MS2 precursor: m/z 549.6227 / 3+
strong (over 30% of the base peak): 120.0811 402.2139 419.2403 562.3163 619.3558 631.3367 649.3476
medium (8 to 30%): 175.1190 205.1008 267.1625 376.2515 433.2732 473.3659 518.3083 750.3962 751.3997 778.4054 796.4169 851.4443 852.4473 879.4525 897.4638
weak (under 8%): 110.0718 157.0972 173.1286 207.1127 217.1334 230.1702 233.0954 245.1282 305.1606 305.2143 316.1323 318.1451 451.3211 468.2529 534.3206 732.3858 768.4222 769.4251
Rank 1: [+304.2071]-AGESFTMTVPFR, 0.99
Mods: a TMTpro tag on the N-terminus; Elemental formula: C68[13C]7H116N16[15N]2O21S; Calculated monoisotopic mass: 1645.8459 Da; Precursor error: +0.2 ppm; Backbone bonds with an ion: 10 of 11; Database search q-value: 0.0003; Taxon: Python bivittatus; Precursor neutral mass: 1645.846 Da
Annotated peaks:
  175.1190 y1
  419.2403 y3
  518.3083 y4
  619.3558 y5
  750.3962 y6
  851.4443 y7
  376.2515 b1
  433.2732 b2
  562.3163 b3
  649.3476 b4
  796.4169 b5
  897.4638 b6
  305.1606 y2-NH3
  402.2139 y3-NH3
  732.3858 y6-H2O
  631.3367 b4-H2O
  778.4054 b5-H2O
  879.4525 b6-H2O
  534.3206 a3
  768.4222 a5
  205.1008 int TM-CO
  217.1334 int PF-CO
  233.0954 int TM
  245.1282 int PF
  120.0811 Imm-F
  305.2143 intact tag

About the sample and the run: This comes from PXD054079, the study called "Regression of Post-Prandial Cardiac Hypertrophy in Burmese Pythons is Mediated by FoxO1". The biological material was derived from Python bivittatus. Ventricle lysed in SDS buffer, reduced/alkylated, SP3 digestion with Lys-C/trypsin, TMTpro 16-plex labelling, high-pH reversed-phase fractionation into 12 fractions, nano C18 LC on Q Exactive HF-X, HCD MS2 data-dependent top-15. Recorded for this sample: material: heart ventricle tissue; mixed: pooled feeding timepoints (TMT multiplex). Proteins were proteolysed with trypsin. For these measurements the instrument was Q Exactive HF-X. Note that fragments of known charge are reported as if singly charged.